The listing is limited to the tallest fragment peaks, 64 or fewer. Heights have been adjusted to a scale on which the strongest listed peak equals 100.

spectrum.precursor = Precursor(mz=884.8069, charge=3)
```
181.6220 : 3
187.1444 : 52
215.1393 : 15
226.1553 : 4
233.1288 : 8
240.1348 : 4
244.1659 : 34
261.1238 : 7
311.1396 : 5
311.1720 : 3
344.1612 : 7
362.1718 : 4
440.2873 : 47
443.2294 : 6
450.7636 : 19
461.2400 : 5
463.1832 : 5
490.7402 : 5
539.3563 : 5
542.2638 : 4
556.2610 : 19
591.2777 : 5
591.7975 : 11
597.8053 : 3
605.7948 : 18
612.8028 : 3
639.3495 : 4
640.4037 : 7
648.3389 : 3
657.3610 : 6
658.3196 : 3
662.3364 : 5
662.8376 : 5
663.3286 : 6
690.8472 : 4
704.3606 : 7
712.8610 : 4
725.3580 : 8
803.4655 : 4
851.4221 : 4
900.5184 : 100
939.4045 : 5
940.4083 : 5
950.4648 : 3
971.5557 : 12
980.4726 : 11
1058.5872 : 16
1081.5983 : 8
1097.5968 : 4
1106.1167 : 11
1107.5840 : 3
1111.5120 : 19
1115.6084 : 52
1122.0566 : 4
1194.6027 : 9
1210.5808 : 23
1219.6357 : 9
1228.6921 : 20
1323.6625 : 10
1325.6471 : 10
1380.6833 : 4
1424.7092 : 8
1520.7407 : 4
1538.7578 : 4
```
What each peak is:
mz,ion
187.1444,a2
215.1393,b2
226.1553,y2-H2O
233.1288,PY-CO internal
244.1659,y2
261.1238,PY internal
344.1612,PYT-H2O internal
362.1718,PYT internal
440.2873,y4
450.7636,y8++
461.2400,IPYS internal
463.1832,PYSD internal
539.3563,y5
591.2777,PYSDK internal
597.8053,b10++
640.4037,y6
657.3610,PYTVPV internal
663.3286,b11++
704.3606,PYSDKL internal
712.8610,b12++
803.4655,y7
900.5184,y8
971.5557,y9
1058.5872,y10
1097.5968,y11-H2O
1115.6084,y11
1194.6027,b10
1219.6357,y22++
1228.6921,y12
1325.6471,b11
1424.7092,b12
Ranked matches: {"TIPYSDKLFEMVLGSAPYTVPVPK": 0.99}
PTMs: none
Molecular formula: C125H194N26O35S
Calculated monoisotopic mass: 2651.3921 Da
Error: +2.6 ppm
Observed mass: 2651.399 Da
Order not shown by the fragments: T1-I2, P3-E10, P21-V22, P23-K24

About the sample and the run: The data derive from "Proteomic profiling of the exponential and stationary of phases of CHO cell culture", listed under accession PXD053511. The sample analysed here came from Cricetulus griseus. Conditions of this sample: strain: CHO-K1GS (non-antibody producing); material: cell pellet; medium: CD FortiCHO with 4 mM L-glutamine; treatment: cycloheximide before harvest; dose: 100 µg/ml for 5 min; time: 96 h (exponential phase). Proteins were proteolysed with trypsin. Run on Orbitrap Eclipse, fragmented with HCD.